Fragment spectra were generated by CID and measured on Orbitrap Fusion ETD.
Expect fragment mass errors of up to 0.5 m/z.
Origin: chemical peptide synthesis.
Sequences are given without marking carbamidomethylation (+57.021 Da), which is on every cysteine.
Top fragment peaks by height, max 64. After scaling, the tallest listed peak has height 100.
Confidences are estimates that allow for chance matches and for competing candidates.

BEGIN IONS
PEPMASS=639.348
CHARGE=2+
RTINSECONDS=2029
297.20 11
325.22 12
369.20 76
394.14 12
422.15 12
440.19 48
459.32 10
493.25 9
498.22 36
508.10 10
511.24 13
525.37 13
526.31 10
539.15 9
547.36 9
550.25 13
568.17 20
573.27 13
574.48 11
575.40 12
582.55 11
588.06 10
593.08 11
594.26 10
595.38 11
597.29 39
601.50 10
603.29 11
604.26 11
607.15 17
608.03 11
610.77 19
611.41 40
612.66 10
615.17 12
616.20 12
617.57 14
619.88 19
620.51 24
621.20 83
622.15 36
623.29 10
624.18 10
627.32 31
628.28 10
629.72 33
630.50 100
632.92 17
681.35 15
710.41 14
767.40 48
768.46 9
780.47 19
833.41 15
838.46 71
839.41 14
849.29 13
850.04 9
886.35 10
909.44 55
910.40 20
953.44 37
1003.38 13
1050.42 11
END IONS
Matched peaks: 369.20 y3 +PPR | 498.22 y4 +E | 597.29 y5 +V | 710.41 y6 +L | 767.40 y7 +G | 838.46 y8 +A | 953.44 y9 +D | 325.22 b4 | 440.19 b5 +D | 511.24 b6 +A | 568.17 b7 +G | 681.35 b8 +L | 780.47 b9 +V | 909.44 b10 +E | 422.15 b5-H2O | 493.25 b6-H2O | 550.25 b7-H2O | 297.20 a4 | 630.50 parent-H2O^2 | 768.46 y7 13C | 839.41 y8 13C | 910.40 b10 13C
Candidates, best first:
- PGGLDAGLVEPPR - confident, 99%
Modified residues: none
Elemental formula: C56H92N16O18
Calculated monoisotopic mass: 1276.6776 Da
Neutral mass: 1276.681 Da
Order taken from the database: P1-L4, P11-R13